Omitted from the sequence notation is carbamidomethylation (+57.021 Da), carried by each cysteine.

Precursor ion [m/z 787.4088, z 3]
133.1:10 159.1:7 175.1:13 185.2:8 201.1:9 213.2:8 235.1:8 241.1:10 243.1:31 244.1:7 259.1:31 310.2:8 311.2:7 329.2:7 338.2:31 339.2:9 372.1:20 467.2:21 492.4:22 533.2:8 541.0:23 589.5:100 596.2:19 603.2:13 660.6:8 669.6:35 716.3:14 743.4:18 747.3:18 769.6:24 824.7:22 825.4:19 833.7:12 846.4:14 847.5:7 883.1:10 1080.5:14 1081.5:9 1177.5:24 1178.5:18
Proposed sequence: (-17.03)-QLLEEVQSICPPHVTIMQVR
Estimated confidence: 99%
Modified residues: cyclisation to pyroglutamate on the N-terminus | Molecular formula: C103H170N28O31S2 | Calculated mass: 2359.2028 Da | Share of listed intensity explained: 62%
Peak annotations:
* 589.5 = y10(2+)
* 669.6 = y11(2+)
* 338.2 = b3
* 1177.5 = y10
* 769.6 = y13(2+)
* 541.0 = y9(2+)
* 492.4 = y8(2+)
* 467.2 = b4
* 596.2 = b5
* 747.3 = y6
* 1178.5 = y10+i
* 846.4 = y7
* 1080.5 = y9
* 175.1 = y1
* 833.7 = y14(2+)
* 883.1 = y15(2+)
* 1081.5 = y9+i
* 533.2 = y4
* 310.2 = a3
* 847.5 = y7+i

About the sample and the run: Species of origin: Salmonella phage SPN3US. Sample details: material: cells; medium: M9CA medium with glucose. Digestion was done with trypsin. The instrument was Orbitrap Fusion Lumos. Fragment tolerance: 0.5 m/z.